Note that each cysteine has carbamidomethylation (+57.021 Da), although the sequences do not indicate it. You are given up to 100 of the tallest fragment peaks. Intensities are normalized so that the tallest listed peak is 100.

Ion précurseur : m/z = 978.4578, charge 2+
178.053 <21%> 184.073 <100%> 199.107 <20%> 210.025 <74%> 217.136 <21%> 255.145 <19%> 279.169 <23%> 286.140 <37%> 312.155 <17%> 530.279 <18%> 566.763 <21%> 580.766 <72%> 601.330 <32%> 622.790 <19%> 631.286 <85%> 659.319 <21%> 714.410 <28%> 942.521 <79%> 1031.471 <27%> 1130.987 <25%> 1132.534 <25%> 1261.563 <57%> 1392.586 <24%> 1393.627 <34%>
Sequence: TPEDIRDGFTEMLGDLF
Estimated probability: 0.90
Modifications: none
Theoretical neutral mass: 1954.8982 Da
Mass error: +1.4 ppm
Matched intensity: 33%
Specificity: one end was not made by the enzyme
Residues whose order the peaks leave open: T1-P2, E3-F9, M12-D15, L16-F17
Matched peaks: y2 = 279.169; b2 = 199.107; b9 = 1031.471; b10 = 1132.534; b10++ = 566.763; b11 = 1261.563; b11++ = 631.286; int(LGD) = 286.140

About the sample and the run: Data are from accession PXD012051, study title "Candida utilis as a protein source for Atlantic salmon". Organism: Salmo salar. Experimental condition: material: blood plasma. The protease used was trypsin. Measurements were performed with Q Exactive as the instrument.